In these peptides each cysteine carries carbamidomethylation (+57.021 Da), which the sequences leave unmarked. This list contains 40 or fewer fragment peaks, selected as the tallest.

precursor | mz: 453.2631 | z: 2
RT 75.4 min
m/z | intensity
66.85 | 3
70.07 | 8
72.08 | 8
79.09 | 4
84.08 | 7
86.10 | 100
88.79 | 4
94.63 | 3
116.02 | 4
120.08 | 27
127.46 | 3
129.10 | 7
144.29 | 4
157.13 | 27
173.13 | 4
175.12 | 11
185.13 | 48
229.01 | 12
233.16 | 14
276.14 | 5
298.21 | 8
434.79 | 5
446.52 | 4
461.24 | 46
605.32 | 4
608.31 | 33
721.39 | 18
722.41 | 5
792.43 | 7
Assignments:
* 175.12 = y1 +R
* 461.24 = y5
* 608.31 = y6 +F
* 721.39 = y7 +L
* 792.43 = y8 +A
* 185.13 = b2 +IA
* 298.21 = b3 +L
* 157.13 = a2
* 276.14 = int FGA
* 86.10 = imm(L/I)
* 120.08 = imm(F)
Candidate: IALFGATGR (0.99)
Mods: none
Elemental formula: C41H68N12O11
Calculated mass: 904.5131 Da
Share of listed intensity explained: 76%
Backbone bonds with an ion: 5 of 8
Organism: Bacillus atrophaeus
Measured neutral mass: 904.512 Da
Residues the ladder does not order: G5-G8

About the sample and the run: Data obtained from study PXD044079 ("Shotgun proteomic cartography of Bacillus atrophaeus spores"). Source organism: Bacillus atrophaeus ATCC 9372. Recorded for this sample: strain: ATCC 9372; material: spores; extract: SDS-PAGE single band, trypsin digest. Digestion enzyme: trypsin. Acquisition was done on Q Exactive HF.